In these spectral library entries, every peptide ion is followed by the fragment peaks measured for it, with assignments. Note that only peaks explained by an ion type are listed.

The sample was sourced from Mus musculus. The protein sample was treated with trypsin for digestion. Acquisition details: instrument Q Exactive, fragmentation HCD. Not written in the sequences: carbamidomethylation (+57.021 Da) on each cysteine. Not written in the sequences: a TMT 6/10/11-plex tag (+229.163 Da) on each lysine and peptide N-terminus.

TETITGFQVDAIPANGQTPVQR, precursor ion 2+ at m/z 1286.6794
101.071 [500] = imm. Q, 112.087 [549] = imm. R-NH3, 120.080 [806] = imm. F, 158.092 [509] = y1-NH3, 169.133 [687] = internal-PV-CO,
175.118 [4697] = y1, 197.127 [501] = internal-PV, 230.169 [6436] = tag ion, 276.133 [337] = internal-FQ, 283.138 [636] = internal-PAN,
286.150 [1328] = y2-NH3, 303.176 [933] = y2, 303.221 [1804] = a1, 325.185 [959] = internal-PVQ, 331.216 [3582] = b1,
340.160 [485] = internal-PANG, 432.263 [1923] = a2, 434.202 [318] = internal-TGFQ, 442.248 [475] = b2-H2O, 460.258 [7222] = b2,
468.218 [747] = internal-PANGQ, 482.270 [2006] = y4-NH3, 499.296 [3862] = y4, 533.310 [2036] = a3, 543.295 [1554] = b3-H2O,
561.305 [10000] = b3, 569.265 [912] = internal-PANGQT, 583.316 [531] = y5-NH3, 600.343 [922] = y5, 646.394 [2539] = a4,
656.378 [1345] = b4-H2O, 674.389 [5420] = b4, 728.401 [359] = y6, 747.440 [603] = a5, 757.426 [870] = b5-H2O,
775.436 [3450] = b5, 785.422 [1335] = y7, 814.448 [701] = b6-H2O, 832.458 [3303] = b6, 882.438 [518] = y8-NH3,
899.465 [693] = y8, 951.530 [1595] = a7, 970.503 [476] = y9, 979.525 [2542] = b7, 1050.529 [1268] = y10-NH3,
1067.554 [9141] = y10, 1079.588 [464] = a8, 1107.583 [2466] = b8, 1180.638 [948] = y11, 1206.651 [905] = b9,
1207.652 [1075] = b9 iso1, 1234.653 [347] = y12-NH3, 1251.675 [5161] = y12, 1278.170 [859] = precursor-NH3^2, 1321.678 [2915] = b10,
1349.681 [321] = y13-NH3, 1366.702 [1361] = y13, 1392.715 [1816] = b11, 1465.769 [899] = y14, 1505.798 [1199] = b12,
1506.800 [1340] = b12 iso1, 1576.809 [426] = y15-NH3, 1593.828 [665] = y15, 1594.830 [811] = y15 iso1, 1797.918 [876] = y17,
1798.919 [1615] = y17 iso1, 1898.964 [970] = y18, 1899.967 [1931] = y18 iso1
Est. probability: 0.99

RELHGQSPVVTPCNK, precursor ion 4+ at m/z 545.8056
102.055 [489] = imm. E, 110.071 [1892] = imm. H, 112.087 [446] = imm. R-NH3, 133.043 [2110] = imm. C(cam), 167.081 [553] = internal-SP-H2O,
169.133 [1585] = internal-PV-CO, 185.092 [534] = internal-SP, 197.128 [919] = internal-PV, 201.123 [742] = internal-VT, 230.095 [2050] = internal-PC-CO,
230.170 [7662] = tag ion, 258.090 [2074] = internal-PC, 325.677 [1044] = y3^2, 346.527 [801] = b7^3, 365.690 [519] = y4-NH3^2,
374.204 [6915] = y4^2, 376.275 [3903] = y1, 383.230 [749] = b4^2, 411.742 [942] = b5^2, 473.291 [907] = y2-NH3,
475.771 [4005] = b6^2, 490.317 [6820] = y2, 510.282 [6302] = b7-H2O^2, 519.287 [7751] = b7^2, 558.808 [3229] = b8-H2O^2,
567.813 [3511] = b8^2, 608.835 [484] = b9-NH3^2, 617.347 [10000] = b9^2, 633.321 [657] = y3-NH3, 650.348 [6779] = y3,
666.881 [1863] = b10^2, 708.400 [942] = b11-H2O^2, 747.401 [6755] = y4, 765.452 [488] = b4, 822.476 [445] = b5,
848.449 [568] = y5, 950.538 [495] = b6
Est. probability: 0.99

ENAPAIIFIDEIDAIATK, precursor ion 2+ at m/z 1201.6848
120.081 [775] = imm. F, 141.102 [327] = internal-AP-CO, 169.097 [1550] = internal-AP, 229.118 [386] = internal-ID, 230.170 [10000] = tag ion,
233.164 [400] = internal-IF-CO, 245.076 [508] = internal-DE, 261.159 [661] = internal-IF, 282.180 [1674] = internal-PAI, 300.154 [325] = internal-IDA,
331.217 [1558] = a1, 358.159 [470] = internal-IDE, 359.212 [4019] = b1, 376.186 [512] = internal-FID, 376.275 [4849] = y1,
395.264 [716] = internal-PAII, 413.237 [483] = internal-IDAI, 445.259 [1334] = a2, 456.228 [304] = b2-NH3, 473.186 [297] = internal-DEID,
473.254 [7798] = b2, 477.322 [4358] = y2, 505.227 [457] = internal-FIDE, 516.297 [6064] = a3, 530.350 [300] = y3-H2O,
542.332 [735] = internal-PAIIF, 544.291 [7397] = b3, 548.359 [5635] = y3, 641.343 [975] = b4, 661.442 [1709] = y4,
684.386 [1505] = a5, 695.358 [270] = b5-NH3, 712.380 [5376] = b5, 732.479 [4304] = y5, 797.470 [1786] = a6,
808.440 [350] = b6-NH3, 825.464 [5649] = b6, 847.504 [1261] = y6, 921.523 [284] = b7-NH3, 938.548 [3579] = b7,
960.589 [696] = y7, 1085.618 [1757] = b8, 1089.633 [1075] = y8, 1193.177 [569] = precursor-NH3^2, 1198.706 [487] = b9,
1199.709 [489] = b9 iso1, 1204.656 [996] = y9, 1313.727 [713] = b10, 1314.729 [1025] = b10 iso1, 1317.741 [521] = y10,
1318.743 [657] = y10 iso1, 1442.773 [384] = b11, 1443.776 [591] = b11 iso1, 1464.813 [945] = y11, 1465.814 [1331] = y11 iso1,
1577.897 [445] = y12, 1670.881 [632] = b13, 1671.887 [1014] = b13 iso1
Est. probability: 0.99

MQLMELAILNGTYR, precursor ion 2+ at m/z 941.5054
101.071 [404] = imm. Q, 102.055 [342] = imm. E, 104.053 [494] = imm. M, 112.087 [464] = imm. R-NH3, 136.075 [2036] = imm. Y,
157.108 [231] = y1-H2O, 157.133 [231] = internal-LA-CO, 158.092 [819] = y1-NH3, 175.118 [3545] = y1, 185.128 [297] = internal-LA,
214.154 [247] = internal-QL-CO, 228.134 [283] = internal-LN, 230.170 [10000] = tag ion, 237.123 [417] = internal-TY-CO, 242.149 [247] = internal-QL,
243.134 [228] = internal-EL, 255.108 [386] = internal-NGT-H2O, 261.090 [451] = internal-ME, 265.117 [240] = internal-TY, 273.118 [238] = internal-NGT,
314.170 [301] = internal-ELA, 321.155 [1261] = y2-NH3, 333.215 [2463] = a1, 338.181 [616] = y2, 361.210 [4265] = b1,
373.189 [232] = internal-QLM, 374.173 [436] = internal-LME, 422.202 [333] = y3-NH3, 439.229 [237] = y3, 445.210 [393] = internal-MELA,
461.273 [1161] = a2, 479.225 [405] = y4-NH3, 489.268 [5024] = b2, 496.250 [773] = y4, 574.357 [1097] = a3,
593.266 [728] = y5-NH3, 602.352 [2837] = b3, 610.293 [693] = y5, 705.396 [375] = a4, 706.351 [268] = y6-NH3,
723.377 [883] = y6, 733.392 [1743] = b4, 834.439 [707] = a5, 836.460 [740] = y7, 862.434 [4187] = b5,
907.497 [1382] = y8, 932.502 [424] = precursor-H2O^2, 932.994 [668] = precursor-NH3^2, 947.521 [359] = a6, 975.518 [2455] = b6,
1020.581 [1936] = y9, 1046.554 [3987] = b7, 1131.621 [249] = y10-H2O, 1149.623 [1509] = y10, 1159.639 [1195] = b8,
1272.724 [332] = b9, 1280.664 [2164] = y11, 1393.748 [1783] = y12, 1503.795 [250] = y13-H2O, 1504.781 [533] = y13-NH3,
1521.806 [1581] = y13
Est. probability: 0.99